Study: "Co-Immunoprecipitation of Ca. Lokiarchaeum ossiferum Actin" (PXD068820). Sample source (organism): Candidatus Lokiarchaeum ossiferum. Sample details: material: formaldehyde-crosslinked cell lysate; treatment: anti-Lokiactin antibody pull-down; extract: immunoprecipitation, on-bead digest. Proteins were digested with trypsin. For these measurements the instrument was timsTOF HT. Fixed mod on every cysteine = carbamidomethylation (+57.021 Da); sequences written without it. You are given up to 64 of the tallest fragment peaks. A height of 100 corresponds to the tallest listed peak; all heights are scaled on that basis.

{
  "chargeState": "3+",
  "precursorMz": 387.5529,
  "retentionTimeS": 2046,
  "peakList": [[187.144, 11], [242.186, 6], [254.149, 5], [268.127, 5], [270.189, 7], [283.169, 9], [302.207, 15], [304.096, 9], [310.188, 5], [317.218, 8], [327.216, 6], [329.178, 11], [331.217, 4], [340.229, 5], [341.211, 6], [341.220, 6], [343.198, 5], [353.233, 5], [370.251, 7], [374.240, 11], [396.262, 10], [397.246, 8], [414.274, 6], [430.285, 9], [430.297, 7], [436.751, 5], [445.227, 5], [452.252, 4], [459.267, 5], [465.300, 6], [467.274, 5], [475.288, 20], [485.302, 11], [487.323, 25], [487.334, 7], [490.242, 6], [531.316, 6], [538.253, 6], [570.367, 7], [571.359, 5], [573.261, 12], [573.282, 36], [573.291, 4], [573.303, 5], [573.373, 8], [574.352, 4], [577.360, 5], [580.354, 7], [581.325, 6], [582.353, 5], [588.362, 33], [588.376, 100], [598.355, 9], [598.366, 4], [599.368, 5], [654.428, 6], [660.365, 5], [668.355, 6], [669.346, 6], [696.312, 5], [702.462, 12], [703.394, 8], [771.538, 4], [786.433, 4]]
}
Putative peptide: IRGMDLTNIK, near certain, 99%
Molecular formula: C49H89N15O15S | Mass error: -1.3 ppm | Intensity explained: 38% | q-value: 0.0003 | Taxon: Candidatus Lokiarchaeum | Residues the ladder does not order: I1-R2, N8-K10
Fragment assignments:
* 588.376 = y5
* 573.282 = b5
* 475.288 = y4
* 374.240 = y3
* 304.096 = int. GMD
* 703.394 = y6
* 270.189 = b2
* 570.367 = y5-H2O
* 668.355 = b6-H2O
* 669.346 = b6-NH3
* 242.186 = y2-H2O
* 327.216 = b3
* 310.188 = b3-NH3
* 343.198 = y6-H2O^2